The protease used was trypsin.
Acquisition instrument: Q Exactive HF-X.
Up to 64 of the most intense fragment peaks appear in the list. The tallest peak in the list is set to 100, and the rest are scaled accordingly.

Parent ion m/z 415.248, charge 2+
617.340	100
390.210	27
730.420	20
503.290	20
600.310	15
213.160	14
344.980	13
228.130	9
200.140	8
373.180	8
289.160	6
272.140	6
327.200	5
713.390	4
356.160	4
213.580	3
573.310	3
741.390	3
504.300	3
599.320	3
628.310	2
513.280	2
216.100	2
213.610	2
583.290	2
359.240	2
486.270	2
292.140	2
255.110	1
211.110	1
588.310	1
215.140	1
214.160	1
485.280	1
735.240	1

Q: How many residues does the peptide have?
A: Residues: 7.

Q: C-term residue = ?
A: R, arginine.

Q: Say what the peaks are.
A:
m/z 617.34: y5
m/z 390.21: y3
m/z 730.42: y6
m/z 503.29: y4
m/z 600.31: y5-NH3
m/z 213.16: b2
m/z 373.18: y3-NH3
m/z 289.16: y2
m/z 272.14: y2-NH3
m/z 327.20: b3
m/z 713.39: y6-NH3
m/z 599.32: y5-H2O
m/z 486.27: y4-NH3
m/z 215.14: int IT
m/z 485.28: y4-H2O

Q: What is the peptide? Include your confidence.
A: {"VLNITNR": "firm"}

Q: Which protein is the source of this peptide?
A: Carbamoyl-phosphate synthase [ammonia], mitochondrial (Cps1, P07756), residues 322 to 328.